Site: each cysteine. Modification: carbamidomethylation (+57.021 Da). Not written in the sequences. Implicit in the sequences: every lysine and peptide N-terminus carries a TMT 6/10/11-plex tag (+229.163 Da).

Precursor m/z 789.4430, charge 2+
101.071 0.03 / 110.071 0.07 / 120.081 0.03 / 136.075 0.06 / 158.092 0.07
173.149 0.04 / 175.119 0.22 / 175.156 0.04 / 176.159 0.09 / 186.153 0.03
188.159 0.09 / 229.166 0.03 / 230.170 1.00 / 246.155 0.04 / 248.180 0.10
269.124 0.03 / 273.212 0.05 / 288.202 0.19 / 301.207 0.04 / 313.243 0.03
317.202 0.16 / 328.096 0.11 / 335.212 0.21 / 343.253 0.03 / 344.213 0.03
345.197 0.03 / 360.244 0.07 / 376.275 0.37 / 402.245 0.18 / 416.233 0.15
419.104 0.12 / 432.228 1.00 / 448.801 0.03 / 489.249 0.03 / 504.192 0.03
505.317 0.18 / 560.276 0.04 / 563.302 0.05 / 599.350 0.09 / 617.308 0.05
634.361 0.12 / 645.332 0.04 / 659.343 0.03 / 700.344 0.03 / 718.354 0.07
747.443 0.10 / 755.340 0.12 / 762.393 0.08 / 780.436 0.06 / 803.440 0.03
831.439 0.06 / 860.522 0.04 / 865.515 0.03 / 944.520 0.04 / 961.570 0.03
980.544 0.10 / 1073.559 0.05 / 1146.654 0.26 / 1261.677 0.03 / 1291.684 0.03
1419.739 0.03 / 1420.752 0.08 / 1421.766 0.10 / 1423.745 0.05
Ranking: {"SN[Deamidated]GQTIIEEK": "secure, 99%"}
Mods: deamidation on N2
Formula: C62[13C]8H118N14[15N]2O24
Calculated mass: 1576.8714 Da
Cleavages seen: 9 of 9
Protein's organism: Mus musculus
Residues whose order the peaks leave open: none
Explained peaks: 432.23 -> b2, 230.17 -> tag ion, 376.28 -> y1, 1146.65 -> y8, 505.32 -> y2, 317.20 -> b1, 634.36 -> y3, 747.44 -> y4, 718.35 -> b5, 780.44 -> precursor-18^2, 831.44 -> b6, 617.31 -> b4, 1073.56 -> b8, 860.52 -> y5, 944.52 -> b7, 700.34 -> b5-18, 489.25 -> b3, 961.57 -> y6, 1261.68 -> y9, 803.44 -> a6, 101.07 -> Q immonium

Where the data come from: Sample: Mus musculus. Recorded for this sample: material: CD4+ T cell blasts; extract: streptavidin affinity purification; mixed: p110δ-AviTag vs control pull-down, unstimulated vs TCR-stimulated. Enzymatic digestion was performed using trypsin. The mass spectrometer used was Q Exactive Plus, with HCD as the fragmentation method.